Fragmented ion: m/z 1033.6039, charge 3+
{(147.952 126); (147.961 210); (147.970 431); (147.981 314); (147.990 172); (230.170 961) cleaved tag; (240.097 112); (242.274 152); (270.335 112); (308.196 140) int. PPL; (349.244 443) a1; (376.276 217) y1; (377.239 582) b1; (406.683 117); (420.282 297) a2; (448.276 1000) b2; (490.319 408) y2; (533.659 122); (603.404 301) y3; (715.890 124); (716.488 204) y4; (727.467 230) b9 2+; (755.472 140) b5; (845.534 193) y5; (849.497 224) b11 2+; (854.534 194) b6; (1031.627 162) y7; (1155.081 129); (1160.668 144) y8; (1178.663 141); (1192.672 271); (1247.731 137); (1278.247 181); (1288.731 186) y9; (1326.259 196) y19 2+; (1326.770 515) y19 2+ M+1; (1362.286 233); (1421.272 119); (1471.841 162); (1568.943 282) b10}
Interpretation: [+229.1629]-FAPPLVIK[+229.1629]EDEIQESVEIINK[+229.1629] [near certain, 99%]
Formula: C134[13C]12H239N28[15N]3O41
Matched intensity: 68%
Bonds covered: 15 of 20
Order not shown by the fragments: P3-L5, I7-E9, S15-V16

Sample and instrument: Organism: Canis lupus familiaris. Experimental condition: strain: MDCK-II. Cleaved with trypsin. Data acquired on Orbitrap Fusion Lumos.